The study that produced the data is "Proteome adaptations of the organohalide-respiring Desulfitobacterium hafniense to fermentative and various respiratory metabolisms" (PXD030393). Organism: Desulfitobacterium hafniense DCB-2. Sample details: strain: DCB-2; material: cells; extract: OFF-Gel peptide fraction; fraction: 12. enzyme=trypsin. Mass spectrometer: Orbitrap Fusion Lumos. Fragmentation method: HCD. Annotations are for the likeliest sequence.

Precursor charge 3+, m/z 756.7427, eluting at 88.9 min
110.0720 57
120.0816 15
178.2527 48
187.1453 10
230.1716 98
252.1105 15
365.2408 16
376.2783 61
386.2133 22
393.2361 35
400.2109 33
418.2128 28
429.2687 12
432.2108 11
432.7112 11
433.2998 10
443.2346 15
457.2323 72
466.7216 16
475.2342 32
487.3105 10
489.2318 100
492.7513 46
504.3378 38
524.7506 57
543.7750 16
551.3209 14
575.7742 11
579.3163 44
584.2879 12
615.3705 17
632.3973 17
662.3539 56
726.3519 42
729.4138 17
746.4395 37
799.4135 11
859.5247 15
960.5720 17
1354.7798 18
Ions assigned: 376.2783 -> y1, 504.3378 -> y2, 632.3973 -> y3, 746.4395 -> y4, 859.5247 -> y5, 960.5720 -> y6, 393.2361 -> b1, 579.3163 -> b2, 726.3519 -> b3, 432.2108 -> b4^2, 489.2318 -> b5^2, 524.7506 -> b6^2, 487.3105 -> y2-NH3, 615.3705 -> y3-NH3, 729.4138 -> y4-NH3, 662.3539 -> b3-CH4SO, 799.4135 -> b4-CH4SO, 365.2408 -> a1, 551.3209 -> a2, 252.1105 -> internal-HN, 110.0720 -> H immonium, 120.0816 -> F immonium, 230.1716 -> cleaved tag, 432.7112 -> b4^2 13C
Shortlist: {"(+229.16)-YWM(+15.99)HNAFLTINQQK(+229.16)": 0.99}
Formula: C99[13C]8H160N24[15N]2O26S; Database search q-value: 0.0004; Protein match: Cysteine--tRNA ligase (cysS, B8G1U2); Location: 254-267; Protein's organism: Desulfitobacterium hafniense; Measured neutral mass: 2267.206 Da; Order taken from the database: F7-L8